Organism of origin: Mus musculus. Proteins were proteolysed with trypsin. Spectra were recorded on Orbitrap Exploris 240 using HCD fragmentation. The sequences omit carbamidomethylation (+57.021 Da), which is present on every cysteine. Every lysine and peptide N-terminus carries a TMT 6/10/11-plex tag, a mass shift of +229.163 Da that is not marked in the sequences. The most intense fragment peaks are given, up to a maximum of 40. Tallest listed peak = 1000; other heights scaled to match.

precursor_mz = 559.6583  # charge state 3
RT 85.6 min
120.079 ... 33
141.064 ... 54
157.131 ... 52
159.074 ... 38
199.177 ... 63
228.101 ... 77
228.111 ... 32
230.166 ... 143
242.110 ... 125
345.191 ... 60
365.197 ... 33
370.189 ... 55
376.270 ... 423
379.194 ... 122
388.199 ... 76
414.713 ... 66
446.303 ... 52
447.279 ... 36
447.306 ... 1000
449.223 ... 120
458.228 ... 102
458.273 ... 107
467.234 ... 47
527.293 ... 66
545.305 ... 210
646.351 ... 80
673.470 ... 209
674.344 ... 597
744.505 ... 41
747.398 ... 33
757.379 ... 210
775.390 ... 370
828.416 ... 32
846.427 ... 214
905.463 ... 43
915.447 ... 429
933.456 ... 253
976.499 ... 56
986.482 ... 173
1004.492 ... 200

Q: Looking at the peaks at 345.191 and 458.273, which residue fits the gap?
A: The residue matching the gap of 113.082 is leucine or isoleucine (L/I), residue mass 113.084.

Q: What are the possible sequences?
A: DLSETASALLAK (confidence 0.99)

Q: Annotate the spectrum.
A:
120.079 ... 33 [n/a]
141.064 ... 54 [int AS-H2O]
157.131 ... 52 [n/a]
159.074 ... 38 [int AS]
199.177 ... 63 [n/a]
228.101 ... 77 [n/a]
228.111 ... 32 [n/a]
230.166 ... 143 [cleaved tag]
242.110 ... 125 [n/a]
345.191 ... 60 [b1]
365.197 ... 33 [n/a]
370.189 ... 55 [n/a]
376.270 ... 423 [y1]
379.194 ... 122 [n/a]
388.199 ... 76 [n/a]
414.713 ... 66 [n/a]
446.303 ... 52 [n/a]
447.279 ... 36 [n/a]
447.306 ... 1000 [y2]
449.223 ... 120 [n/a]
458.228 ... 102 [n/a]
458.273 ... 107 [b2]
467.234 ... 47 [n/a]
527.293 ... 66 [b3-H2O]
545.305 ... 210 [b3]
646.351 ... 80 [a4]
673.470 ... 209 [y4]
674.344 ... 597 [b4]
744.505 ... 41 [y5]
747.398 ... 33 [a5]
757.379 ... 210 [b5-H2O]
775.390 ... 370 [b5]
828.416 ... 32 [b6-H2O]
846.427 ... 214 [b6]
905.463 ... 43 [a7]
915.447 ... 429 [b7-H2O]
933.456 ... 253 [b7]
976.499 ... 56 [a8]
986.482 ... 173 [b8-H2O]
1004.492 ... 200 [b8]